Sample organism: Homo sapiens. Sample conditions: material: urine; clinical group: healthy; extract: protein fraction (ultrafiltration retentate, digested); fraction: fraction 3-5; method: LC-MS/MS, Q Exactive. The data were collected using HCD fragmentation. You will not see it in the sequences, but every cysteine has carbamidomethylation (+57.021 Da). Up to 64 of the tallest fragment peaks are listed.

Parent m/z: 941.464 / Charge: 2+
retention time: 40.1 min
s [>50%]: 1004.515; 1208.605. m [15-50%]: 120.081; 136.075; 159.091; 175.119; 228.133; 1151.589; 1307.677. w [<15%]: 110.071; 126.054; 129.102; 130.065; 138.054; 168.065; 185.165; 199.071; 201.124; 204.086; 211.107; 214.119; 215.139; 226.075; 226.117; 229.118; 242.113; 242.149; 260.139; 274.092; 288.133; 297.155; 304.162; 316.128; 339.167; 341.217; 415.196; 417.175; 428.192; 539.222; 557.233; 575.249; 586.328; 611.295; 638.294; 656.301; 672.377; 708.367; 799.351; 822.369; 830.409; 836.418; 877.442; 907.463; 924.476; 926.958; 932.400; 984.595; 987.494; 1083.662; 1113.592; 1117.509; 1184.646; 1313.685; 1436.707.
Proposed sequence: ASTWEVGFPAQLYQER [0.99]
Elemental formula: C86H124N22O26
Theoretical neutral mass: 1880.9057 Da
Cleavages seen: 10 of 15
Species: Homo sapiens
Precursor neutral mass: 1880.913 Da
Annotated peaks:
- y1, 175.12
- y2, 304.16
- y5, 708.37
- y6, 836.42
- y7, 907.46
- y8, 1004.52
- y9, 1151.59
- y10, 1208.61
- y11, 1307.68
- y12, 1436.71
- b5, 575.25
- y3-NH3, 415.20
- y8-NH3, 987.49
- b3-H2O, 242.11
- b4-H2O, 428.19
- b5-H2O, 557.23
- b6-H2O, 656.30
- internal EV-CO, 201.12
- internal EV-H2O, 211.11
- internal EV, 229.12
- internal QL, 242.15
- internal TW-CO, 260.14
- internal TW, 288.13
- internal PAQ, 297.16
- internal WE, 316.13
- internal TWE, 417.18
- imm(F), 120.08
- imm(Y), 136.08
- imm(W), 159.09